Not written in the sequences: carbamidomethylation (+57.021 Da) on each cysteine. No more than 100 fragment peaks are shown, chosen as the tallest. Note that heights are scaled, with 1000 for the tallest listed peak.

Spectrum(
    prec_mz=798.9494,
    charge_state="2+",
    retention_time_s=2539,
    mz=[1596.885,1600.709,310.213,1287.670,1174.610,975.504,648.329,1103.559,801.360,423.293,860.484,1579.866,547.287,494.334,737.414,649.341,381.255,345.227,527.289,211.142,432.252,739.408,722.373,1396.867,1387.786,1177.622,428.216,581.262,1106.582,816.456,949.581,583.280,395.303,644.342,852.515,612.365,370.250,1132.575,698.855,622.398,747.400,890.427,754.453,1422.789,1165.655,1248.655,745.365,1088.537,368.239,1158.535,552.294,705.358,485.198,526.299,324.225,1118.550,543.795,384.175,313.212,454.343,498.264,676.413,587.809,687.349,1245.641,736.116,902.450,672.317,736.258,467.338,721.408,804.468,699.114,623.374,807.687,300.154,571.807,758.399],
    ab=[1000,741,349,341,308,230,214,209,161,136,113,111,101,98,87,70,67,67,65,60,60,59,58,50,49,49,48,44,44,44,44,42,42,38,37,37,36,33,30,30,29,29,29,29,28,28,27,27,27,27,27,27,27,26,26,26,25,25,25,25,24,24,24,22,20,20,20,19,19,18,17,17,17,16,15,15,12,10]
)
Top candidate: PIVLAQDIVTDSAVR
Confidence: 99%
Modified residues: none; Chemical formula: C70H121N19O23; Calculated mass: 1595.8883 Da; Precursor mass error: -2.5 ppm; Backbone bonds with an ion: 12 of 14; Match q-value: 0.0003; Residues the ladder does not order: P1-I2, A13-V14
Assignments:
b3 310.213
y12 1287.670
y11 1174.610
y9 975.504
y6 648.329
y10 1103.559
b4 423.293
y8 860.484
y5 547.287
b5 494.334
b7 737.414
y3 345.227
b2 211.142
y4 432.252
int. LAQD 428.216
b9 949.581
a4 395.303
y12²⁺ 644.342
b6 622.398
y7 747.400
b14 1422.789
b11 1165.655
y10²⁺ 552.294
y11²⁺ 587.809

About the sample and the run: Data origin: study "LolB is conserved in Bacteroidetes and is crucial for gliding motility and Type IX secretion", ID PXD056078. Source organism: Flavobacterium johnsoniae. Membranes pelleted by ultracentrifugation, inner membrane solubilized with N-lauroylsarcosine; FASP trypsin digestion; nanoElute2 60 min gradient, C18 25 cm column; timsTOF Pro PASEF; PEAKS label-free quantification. Proteins were digested with trypsin. For these measurements the instrument was timsTOF Pro.